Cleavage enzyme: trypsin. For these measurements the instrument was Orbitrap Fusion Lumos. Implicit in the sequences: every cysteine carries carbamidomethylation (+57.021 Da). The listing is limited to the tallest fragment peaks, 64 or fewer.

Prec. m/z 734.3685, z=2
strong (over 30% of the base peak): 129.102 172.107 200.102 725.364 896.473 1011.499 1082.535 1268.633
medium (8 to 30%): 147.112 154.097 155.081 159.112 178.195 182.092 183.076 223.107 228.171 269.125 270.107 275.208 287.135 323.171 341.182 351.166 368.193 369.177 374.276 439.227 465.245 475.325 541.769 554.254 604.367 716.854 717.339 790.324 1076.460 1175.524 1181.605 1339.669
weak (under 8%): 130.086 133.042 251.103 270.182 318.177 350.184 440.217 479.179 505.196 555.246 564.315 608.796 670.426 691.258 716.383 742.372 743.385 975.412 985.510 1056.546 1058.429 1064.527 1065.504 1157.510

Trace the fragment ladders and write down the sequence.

With a charge of 2+, the precursor at m/z 734.3685 amounts to 1466.722 Da as a neutral molecule.

Start at 19.018 (water plus a proton) and follow the y series from the C-terminus:
y1 147.112: +128.094 = K
y2 275.208: +128.096 = K
y3 374.276: +99.068 = V
y4 475.325: +101.049 = T
y5 604.367: +129.042 = E
y7 896.473: +292.106 = a gap (could be E + Y, in either order)
y8 1011.499: +115.026 = D
y9 1082.535: +71.036 = A
y10 1181.605: +99.070 = V
y11 1268.633: +87.028 = S
y12 1339.669: +71.036 = A
Mass difference, last y ion to MH+: 128.06 = Q

The b series goes from the N-terminus, and its starting value is a proton (1.007):
b2 200.102: +199.095 = a gap (could be A + Q, in either order)
b3 287.135: +87.033 = S

These steps get as far as QASVAD<292.106>ETVKK, leaving the gaps open.

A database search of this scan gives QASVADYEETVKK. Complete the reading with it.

YE accounts for the 292.106 gap (calc. 292.106).
The peptide's calculated mass is 1466.725 Da.

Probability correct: 0.99
Identified fragments:
129.102,y1-H2O
130.086,y1-NH3
147.112,y1
172.107,a2
182.092,b2-H2O
183.076,b2-NH3
200.102,b2
228.171,VK internal
269.125,b3-H2O
270.107,b3-NH3
275.208,y2
287.135,b3
368.193,b4-H2O
369.177,b4-NH3
374.276,y3
439.227,b5-H2O
440.217,b5-NH3
475.325,y4
479.179,ADYE internal
541.769,y9^2
554.254,b6-H2O
555.246,b6-NH3
604.367,y5
716.383,y6-NH3
725.364,parent-H2O^2
896.473,y7
975.412,b9-H2O
1011.499,y8
1064.527,y9-H2O
1065.504,y9-NH3
1076.460,b10-H2O
1082.535,y9
1175.524,b11-H2O
1181.605,y10
1268.633,y11
1339.669,y12